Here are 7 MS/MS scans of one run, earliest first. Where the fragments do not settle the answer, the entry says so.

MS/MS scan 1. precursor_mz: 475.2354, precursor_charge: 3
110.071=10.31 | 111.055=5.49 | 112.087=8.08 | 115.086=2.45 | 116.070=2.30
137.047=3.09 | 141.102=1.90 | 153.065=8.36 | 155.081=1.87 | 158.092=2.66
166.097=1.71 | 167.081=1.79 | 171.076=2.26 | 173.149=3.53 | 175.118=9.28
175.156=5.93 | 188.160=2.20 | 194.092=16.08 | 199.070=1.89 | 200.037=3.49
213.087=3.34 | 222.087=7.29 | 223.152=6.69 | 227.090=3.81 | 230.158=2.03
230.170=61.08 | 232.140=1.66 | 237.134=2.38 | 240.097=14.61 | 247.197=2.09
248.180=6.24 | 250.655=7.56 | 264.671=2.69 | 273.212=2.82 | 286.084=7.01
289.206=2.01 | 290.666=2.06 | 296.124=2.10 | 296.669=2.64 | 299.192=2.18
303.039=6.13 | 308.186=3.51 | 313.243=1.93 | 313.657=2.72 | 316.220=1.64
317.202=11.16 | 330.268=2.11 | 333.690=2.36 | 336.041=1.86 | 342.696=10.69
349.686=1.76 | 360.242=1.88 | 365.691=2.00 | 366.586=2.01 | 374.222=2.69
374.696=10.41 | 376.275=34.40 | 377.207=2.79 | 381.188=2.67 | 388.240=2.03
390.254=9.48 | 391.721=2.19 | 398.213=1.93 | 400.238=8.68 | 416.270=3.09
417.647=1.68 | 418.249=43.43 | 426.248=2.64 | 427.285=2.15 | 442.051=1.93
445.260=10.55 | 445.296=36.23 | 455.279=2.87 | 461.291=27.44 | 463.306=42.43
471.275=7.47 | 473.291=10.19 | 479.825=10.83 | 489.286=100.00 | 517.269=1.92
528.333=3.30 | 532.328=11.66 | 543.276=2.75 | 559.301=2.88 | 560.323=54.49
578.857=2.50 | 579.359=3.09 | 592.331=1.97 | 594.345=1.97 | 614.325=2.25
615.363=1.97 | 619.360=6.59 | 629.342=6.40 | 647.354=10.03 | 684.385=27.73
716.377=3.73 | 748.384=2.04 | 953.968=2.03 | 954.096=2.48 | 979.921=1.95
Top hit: (tmt)-STAASSM(ox)S(ph)K(tmt)
Confidence: 95%
Also possible: none
Peaks accounted for:
  489.286 b3
  230.170 tag ion
  560.323 b4
  418.249 b2
  445.296 y2-H3PO4
  376.275 y1
  461.291 a3
  532.328 a4
  317.202 b1
  647.354 b5
  390.254 a2
  400.238 b2-H2O
  471.275 b3-H2O
  223.152 y2-H3PO4++
  619.360 a5
  629.342 b5-H2O
  716.377 b6-H2O
  543.276 y2
  296.669 y3-H3PO4++
  289.206 a1
  592.331 y3-H3PO4

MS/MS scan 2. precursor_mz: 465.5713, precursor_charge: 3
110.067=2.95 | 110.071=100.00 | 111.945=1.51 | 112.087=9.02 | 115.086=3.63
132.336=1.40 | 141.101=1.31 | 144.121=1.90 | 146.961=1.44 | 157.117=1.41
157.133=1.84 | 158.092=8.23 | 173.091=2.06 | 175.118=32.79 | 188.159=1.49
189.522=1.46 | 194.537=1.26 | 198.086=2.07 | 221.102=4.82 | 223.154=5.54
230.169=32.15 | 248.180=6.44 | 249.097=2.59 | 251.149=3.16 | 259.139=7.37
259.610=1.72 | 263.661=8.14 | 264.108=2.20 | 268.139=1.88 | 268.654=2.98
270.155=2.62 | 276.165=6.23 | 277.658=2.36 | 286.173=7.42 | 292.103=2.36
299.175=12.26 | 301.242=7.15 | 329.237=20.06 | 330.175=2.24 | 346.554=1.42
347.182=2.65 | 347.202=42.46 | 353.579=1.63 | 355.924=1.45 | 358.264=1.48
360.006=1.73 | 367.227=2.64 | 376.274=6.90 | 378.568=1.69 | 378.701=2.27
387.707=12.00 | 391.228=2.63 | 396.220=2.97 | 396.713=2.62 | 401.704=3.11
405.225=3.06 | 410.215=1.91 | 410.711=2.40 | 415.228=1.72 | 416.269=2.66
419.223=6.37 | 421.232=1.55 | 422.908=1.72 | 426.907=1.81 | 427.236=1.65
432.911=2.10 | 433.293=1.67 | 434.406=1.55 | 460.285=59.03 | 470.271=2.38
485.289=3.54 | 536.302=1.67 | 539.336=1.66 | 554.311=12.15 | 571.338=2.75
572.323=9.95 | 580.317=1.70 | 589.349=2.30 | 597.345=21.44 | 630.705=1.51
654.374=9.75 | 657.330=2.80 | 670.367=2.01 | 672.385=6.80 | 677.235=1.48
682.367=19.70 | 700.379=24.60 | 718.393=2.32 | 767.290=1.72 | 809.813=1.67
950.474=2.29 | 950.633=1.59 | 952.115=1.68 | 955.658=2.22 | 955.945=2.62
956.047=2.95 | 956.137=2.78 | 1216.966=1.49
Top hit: (tmt)-VSS(ph)SQHLATR
Confidence: 65%
Also possible: (tmt)-VSSS(ph)QHLATR (30%)
The peaks do not settle the modification site.
Peaks accounted for (first sequence):
  110.071 immonium H
  460.285 y4
  347.202 y3
  175.118 y1
  230.169 tag ion
  700.379 b5-H3PO4
  597.345 y5
  329.237 b1
  299.175 y5++
  572.323 b4-H3PO4
  112.087 immonium R-NH3
  158.092 y1-NH3
  286.173 internal LAT
  259.139 y2-NH3
  301.242 a1
  419.223 b6-H3PO4++
  276.165 y2
  223.154 internal HL-CO
  485.289 b3-H3PO4
  251.149 internal HL
  416.269 b2
  330.175 y3-NH3
  432.911 p-H3PO4+++
  173.091 internal AT
  580.317 y5-NH3

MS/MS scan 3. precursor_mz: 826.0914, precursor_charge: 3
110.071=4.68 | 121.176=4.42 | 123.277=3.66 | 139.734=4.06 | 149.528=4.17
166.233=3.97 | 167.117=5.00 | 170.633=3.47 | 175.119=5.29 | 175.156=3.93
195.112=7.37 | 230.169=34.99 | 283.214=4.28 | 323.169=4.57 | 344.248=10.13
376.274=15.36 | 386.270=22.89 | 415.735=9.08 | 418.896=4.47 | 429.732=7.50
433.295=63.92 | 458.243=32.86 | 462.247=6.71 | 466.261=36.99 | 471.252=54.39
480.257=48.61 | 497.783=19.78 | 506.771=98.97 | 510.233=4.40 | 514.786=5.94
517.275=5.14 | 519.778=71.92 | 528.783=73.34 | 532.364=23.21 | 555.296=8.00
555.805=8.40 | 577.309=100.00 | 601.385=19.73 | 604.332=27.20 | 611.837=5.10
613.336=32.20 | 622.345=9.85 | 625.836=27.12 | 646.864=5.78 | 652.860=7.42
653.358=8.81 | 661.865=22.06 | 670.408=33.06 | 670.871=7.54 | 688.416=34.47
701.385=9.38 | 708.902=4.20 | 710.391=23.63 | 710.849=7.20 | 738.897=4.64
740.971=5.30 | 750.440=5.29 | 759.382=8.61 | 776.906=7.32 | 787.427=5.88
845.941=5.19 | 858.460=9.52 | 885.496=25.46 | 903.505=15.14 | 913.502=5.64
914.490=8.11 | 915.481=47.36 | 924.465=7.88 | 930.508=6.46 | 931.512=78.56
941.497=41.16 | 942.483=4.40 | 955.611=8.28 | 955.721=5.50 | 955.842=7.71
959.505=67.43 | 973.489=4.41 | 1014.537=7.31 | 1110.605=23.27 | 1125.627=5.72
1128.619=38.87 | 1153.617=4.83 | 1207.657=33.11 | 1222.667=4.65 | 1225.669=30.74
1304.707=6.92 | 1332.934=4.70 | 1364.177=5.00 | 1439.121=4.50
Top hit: (tmt)-RPSGSGSTPPPPQSQSS(ph)VGK(tmt)
Confidence: 90%
Also possible: (tmt)-RPSGSGSTPPPPQSQS(ph)SVGK(tmt) (5%)
The peaks do not settle the modification site.
Peaks accounted for (first sequence):
  577.309 b10++
  931.512 a8
  528.783 b9++
  519.778 b9-H2O++
  959.505 b8
  433.295 y2
  471.252 b8-H2O++
  480.257 b8++
  941.497 b8-H2O
  1128.619 y9-H3PO4
  230.169 tag ion
  688.416 y5-H3PO4
  613.336 y10-H3PO4++
  1225.669 y10-H3PO4
  625.836 b11++
  710.391 y12-H3PO4++
  532.364 y3
  386.270 b1
  661.865 y11-H3PO4++
  601.385 y4-H3PO4
  376.274 y1
  903.505 y7-H3PO4
  858.460 b7
  759.382 y12++
  429.732 b7++
  195.112 internal PP
  710.849 y11++
  845.941 b15++
  517.275 internal PPPPQ
  167.117 internal PP-CO
  1153.617 b10
  323.169 internal PPQ
  973.489 b18-H3PO4++
  942.483 b8-NH3

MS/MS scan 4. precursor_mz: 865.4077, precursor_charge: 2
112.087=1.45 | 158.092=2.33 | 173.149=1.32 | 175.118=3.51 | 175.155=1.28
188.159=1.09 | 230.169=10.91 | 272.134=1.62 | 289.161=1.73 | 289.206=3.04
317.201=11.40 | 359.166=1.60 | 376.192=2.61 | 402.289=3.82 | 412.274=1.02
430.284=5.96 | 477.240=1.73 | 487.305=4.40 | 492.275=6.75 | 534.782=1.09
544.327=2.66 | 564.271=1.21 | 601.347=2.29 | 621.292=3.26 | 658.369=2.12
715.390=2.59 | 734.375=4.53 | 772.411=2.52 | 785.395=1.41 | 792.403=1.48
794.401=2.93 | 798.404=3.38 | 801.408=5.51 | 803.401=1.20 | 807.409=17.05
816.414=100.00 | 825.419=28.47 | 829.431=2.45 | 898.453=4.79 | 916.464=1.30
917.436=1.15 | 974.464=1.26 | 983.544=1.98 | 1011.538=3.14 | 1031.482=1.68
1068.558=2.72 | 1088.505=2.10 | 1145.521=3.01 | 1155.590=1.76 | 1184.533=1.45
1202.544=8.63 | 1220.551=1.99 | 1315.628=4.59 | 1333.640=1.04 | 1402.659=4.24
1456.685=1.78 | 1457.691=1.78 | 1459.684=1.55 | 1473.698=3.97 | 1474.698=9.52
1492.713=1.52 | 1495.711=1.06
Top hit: (tmt)-SLGGGGGGGS(ph)LGSTSGGR
Confidence: 99%
Also possible: none
Peaks accounted for:
  816.414 p-H3PO4++
  317.201 b1
  230.169 tag ion
  1202.544 y16-H3PO4
  430.284 b2
  898.453 b10-H3PO4
  1315.628 y17-H3PO4
  734.375 y8
  487.305 b3
  402.289 a2
  175.118 y1
  621.292 y7
  1011.538 b11-H3PO4
  289.206 a1
  1145.521 y15-H3PO4
  1068.558 b12-H3PO4
  544.327 b4
  376.192 y4
  715.390 b7
  772.411 b8
  829.431 b9
  158.092 y1-NH3
  601.347 b5
  658.369 b6
  1088.505 y14-H3PO4
  1155.590 b13-H3PO4
  289.161 y3
  477.240 y5
  1031.482 y13-H3PO4
  272.134 y3-NH3
  359.166 y4-NH3
  112.087 immonium R-NH3
  974.464 y12-H3PO4
  564.271 y6
  803.401 y9-H3PO4
  917.436 y11-H3PO4
  412.274 b2-H2O

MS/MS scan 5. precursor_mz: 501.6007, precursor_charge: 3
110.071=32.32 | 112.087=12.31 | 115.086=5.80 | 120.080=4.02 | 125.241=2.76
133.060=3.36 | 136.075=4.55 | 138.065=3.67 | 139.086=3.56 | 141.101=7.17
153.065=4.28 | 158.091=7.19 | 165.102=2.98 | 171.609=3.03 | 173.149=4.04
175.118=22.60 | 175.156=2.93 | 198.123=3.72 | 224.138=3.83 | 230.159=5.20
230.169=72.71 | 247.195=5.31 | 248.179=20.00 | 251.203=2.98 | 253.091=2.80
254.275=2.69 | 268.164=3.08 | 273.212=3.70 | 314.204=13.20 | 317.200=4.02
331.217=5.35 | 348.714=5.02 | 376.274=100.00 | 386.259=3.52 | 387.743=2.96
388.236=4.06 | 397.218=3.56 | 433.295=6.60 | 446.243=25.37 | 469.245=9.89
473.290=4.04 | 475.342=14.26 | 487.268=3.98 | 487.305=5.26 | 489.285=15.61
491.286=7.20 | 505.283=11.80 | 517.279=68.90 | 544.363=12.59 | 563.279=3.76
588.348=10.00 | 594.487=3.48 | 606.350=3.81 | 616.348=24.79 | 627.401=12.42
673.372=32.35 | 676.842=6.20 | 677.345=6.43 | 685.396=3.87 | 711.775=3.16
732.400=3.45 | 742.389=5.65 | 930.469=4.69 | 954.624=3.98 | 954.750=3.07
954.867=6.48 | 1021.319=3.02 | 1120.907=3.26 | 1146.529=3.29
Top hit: (tmt)-SEAVGSTS(ph)VK(tmt)
Confidence: 80%
Also possible: (tmt)-SEAVGS(ph)TSVK(tmt) (10%)
The peaks do not settle the modification site.
Peaks accounted for (first sequence):
  376.274 y1
  230.169 tag ion
  517.279 b3
  673.372 b5
  446.243 b2
  616.348 b4
  489.285 a3
  475.342 y2
  544.363 y3-H3PO4
  588.348 a4
  742.389 b6-H2O
  930.469 b8-H3PO4
  317.200 b1

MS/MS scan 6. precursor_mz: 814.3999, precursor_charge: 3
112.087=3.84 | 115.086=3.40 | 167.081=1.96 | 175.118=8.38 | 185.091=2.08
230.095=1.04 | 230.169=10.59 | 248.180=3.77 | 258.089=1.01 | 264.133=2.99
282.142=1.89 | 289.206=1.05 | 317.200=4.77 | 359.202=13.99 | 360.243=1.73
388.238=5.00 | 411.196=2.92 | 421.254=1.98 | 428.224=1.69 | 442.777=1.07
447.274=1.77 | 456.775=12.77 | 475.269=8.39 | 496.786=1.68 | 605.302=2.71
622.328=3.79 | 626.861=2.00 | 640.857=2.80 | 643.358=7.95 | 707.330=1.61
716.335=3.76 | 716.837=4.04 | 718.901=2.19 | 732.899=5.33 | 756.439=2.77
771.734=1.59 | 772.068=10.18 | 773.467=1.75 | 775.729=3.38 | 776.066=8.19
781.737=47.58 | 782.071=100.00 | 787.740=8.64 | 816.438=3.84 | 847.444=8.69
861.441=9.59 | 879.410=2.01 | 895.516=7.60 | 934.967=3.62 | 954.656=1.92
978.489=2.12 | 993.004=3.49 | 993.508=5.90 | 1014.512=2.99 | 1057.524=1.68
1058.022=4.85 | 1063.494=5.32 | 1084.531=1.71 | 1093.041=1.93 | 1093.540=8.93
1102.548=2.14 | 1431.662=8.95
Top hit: (tmt)-SASPALRPPSSPSPC(cam)PPS(ph)PSR
Confidence: 99%
Also possible: none
Peaks accounted for:
  782.071 p-H3PO4+++ iso1
  781.737 p-H3PO4+++
  359.202 y3
  456.775 b7++
  230.169 tag ion
  861.441 b15++
  1431.662 y14-H3PO4
  475.269 b3
  175.118 y1
  643.358 b5
  895.516 b7-NH3
  993.508 b18-H3PO4++ iso1
  732.899 b13++
  1063.494 y10-H3PO4
  388.238 b2
  317.200 b1
  716.837 y14-H3PO4++ iso1
  112.087 immonium R-NH3
  622.328 y6-H3PO4
  716.335 y14-H3PO4++
  934.967 y18-H3PO4++
  993.004 b18-H3PO4++
  264.133 internal PPS-H2O
  640.857 b11++
  756.439 b6
  978.489 y19-H3PO4++
  185.091 internal SP
  879.410 y8-H3PO4
  167.081 internal SP-H2O
  282.142 internal PPS
  447.274 a3
  360.243 a2
  428.224 y4-H3PO4
  496.786 b8-NH3++
  289.206 a1
  230.095 internal PC(cam)-CO
  258.089 internal PC(cam)

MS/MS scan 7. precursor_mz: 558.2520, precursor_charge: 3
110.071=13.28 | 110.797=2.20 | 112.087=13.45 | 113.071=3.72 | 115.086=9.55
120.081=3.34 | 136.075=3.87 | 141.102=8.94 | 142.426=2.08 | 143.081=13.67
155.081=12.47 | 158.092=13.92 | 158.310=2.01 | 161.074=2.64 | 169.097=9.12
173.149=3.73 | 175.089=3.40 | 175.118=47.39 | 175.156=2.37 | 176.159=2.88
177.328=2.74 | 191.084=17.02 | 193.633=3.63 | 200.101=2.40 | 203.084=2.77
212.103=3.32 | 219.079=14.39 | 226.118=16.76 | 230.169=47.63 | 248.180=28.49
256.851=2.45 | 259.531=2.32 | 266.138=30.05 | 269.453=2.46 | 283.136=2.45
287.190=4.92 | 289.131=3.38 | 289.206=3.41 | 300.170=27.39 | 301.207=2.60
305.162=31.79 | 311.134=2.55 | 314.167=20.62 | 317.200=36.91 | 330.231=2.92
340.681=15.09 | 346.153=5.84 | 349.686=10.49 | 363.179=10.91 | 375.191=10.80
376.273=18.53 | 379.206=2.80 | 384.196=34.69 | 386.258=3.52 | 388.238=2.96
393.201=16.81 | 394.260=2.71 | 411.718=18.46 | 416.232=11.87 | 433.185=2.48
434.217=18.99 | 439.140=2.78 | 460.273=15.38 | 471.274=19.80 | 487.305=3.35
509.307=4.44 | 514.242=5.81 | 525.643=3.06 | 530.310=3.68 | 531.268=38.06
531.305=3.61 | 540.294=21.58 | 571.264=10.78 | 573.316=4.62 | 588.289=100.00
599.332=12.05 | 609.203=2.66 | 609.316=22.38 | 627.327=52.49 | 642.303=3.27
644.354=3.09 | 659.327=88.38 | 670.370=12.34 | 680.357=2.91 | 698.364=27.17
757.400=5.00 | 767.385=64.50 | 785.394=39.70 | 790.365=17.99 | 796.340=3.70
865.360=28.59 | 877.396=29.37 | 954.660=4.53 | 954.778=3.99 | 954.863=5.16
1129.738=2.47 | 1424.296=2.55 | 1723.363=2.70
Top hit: (tmt)-SPGS(ph)SASMAGPAGMR
Confidence: 75%
Also possible: (tmt)-SPGSS(ph)ASMAGPAGMR (20%)
The peaks do not settle the modification site.
Peaks accounted for (first sequence):
  588.289 y6
  659.327 y7
  627.327 b5-H3PO4
  230.169 tag ion
  175.118 y1
  785.394 b7-H3PO4
  531.268 y5
  317.200 b1
  266.138 y5++
  877.396 y9
  865.360 b7-H2O
  698.364 b6-H3PO4
  540.294 b4-H3PO4
  471.274 b3
  434.217 y4
  790.365 y8
  191.084 internal SM-CO
  226.118 internal AGP
  219.079 internal SM
  158.092 y1-NH3
  112.087 immonium R-NH3
  155.081 internal PG
  363.179 y3
  571.264 y6-NH3
  169.097 internal PA
  141.102 internal PA-CO
  346.153 y3-NH3
  514.242 y5-NH3
  796.340 b6
  386.258 a2
  289.206 a1
  175.089 internal MA-CO
  289.131 y2-NH3
  642.303 y7-NH3
  203.084 internal MA
  283.136 internal GPAG

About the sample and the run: Sample species: Chlamydomonas reinhardtii. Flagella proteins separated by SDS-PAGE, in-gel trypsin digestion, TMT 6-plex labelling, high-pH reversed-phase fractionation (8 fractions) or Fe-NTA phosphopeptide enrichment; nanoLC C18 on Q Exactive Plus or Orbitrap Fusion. Sample details: method: TMT 6-plex, Q Exactive Plus. Protease: trypsin. Tandem mass spectra were obtained by HCD.